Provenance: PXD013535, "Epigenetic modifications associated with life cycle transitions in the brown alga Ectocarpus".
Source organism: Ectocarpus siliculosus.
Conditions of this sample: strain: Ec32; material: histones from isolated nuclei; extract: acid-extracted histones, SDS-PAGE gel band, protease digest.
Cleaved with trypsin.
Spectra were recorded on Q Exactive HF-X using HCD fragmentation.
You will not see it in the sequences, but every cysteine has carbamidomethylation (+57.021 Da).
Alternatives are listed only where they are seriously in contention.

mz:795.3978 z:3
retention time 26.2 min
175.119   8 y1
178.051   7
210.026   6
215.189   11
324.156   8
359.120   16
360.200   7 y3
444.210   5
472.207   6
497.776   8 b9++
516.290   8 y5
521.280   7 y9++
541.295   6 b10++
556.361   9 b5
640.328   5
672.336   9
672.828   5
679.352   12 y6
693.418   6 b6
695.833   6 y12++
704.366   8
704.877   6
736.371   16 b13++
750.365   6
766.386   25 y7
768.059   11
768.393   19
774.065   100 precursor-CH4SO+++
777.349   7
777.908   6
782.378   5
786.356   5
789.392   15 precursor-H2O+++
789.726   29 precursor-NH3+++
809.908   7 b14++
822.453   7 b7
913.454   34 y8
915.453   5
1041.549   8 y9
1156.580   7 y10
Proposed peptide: RLTGKHETASM[Oxidation]DKFSYGVANR
P(correct): 0.99
PTMs: oxidation on M11 | Theoretical neutral mass: 2383.1703 Da | Bonds covered: 13 of 20 | Protein match: Glutamine synthetase (Esi_0188_0004, D7FPA6) | Protein positions: 301-321 | Order not shown by the fragments: R1-K5, T8-A9, G17-V18, A19-N20